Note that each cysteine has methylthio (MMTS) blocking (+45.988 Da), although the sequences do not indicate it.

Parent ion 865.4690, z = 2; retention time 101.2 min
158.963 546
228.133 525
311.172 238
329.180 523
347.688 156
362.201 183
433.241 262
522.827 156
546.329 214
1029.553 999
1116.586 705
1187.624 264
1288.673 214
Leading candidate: INTLTASPDGTLIASAGK (prob. 0.99)
Modified residues: none
Molecular formula: C74H128N20O27
Theoretical neutral mass: 1728.9258 Da
Share of listed intensity explained: 83%
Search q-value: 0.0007
Protein match: Small ribosomal subunit protein RACK1 (ASC1, P38011)
Cleavage: one end was not made by the enzyme
Matched peaks:
* 1029.553 = y11
* 1116.586 = y12
* 228.133 = b2
* 329.180 = b3
* 1187.624 = y13
* 433.241 = y5
* 311.172 = b3-H2O
* 1288.673 = y14
* 546.329 = y6
* 362.201 = y4

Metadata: Material from Saccharomyces cerevisiae was analysed. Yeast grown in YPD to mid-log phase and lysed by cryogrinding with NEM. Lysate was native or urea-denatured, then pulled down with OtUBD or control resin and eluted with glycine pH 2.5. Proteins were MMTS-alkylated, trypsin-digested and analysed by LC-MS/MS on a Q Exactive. Sample details: material: whole cell lysate, affinity pulldown eluate; medium: YPD; time: mid-exponential phase. Cleaved with trypsin. Instrument | Q Exactive.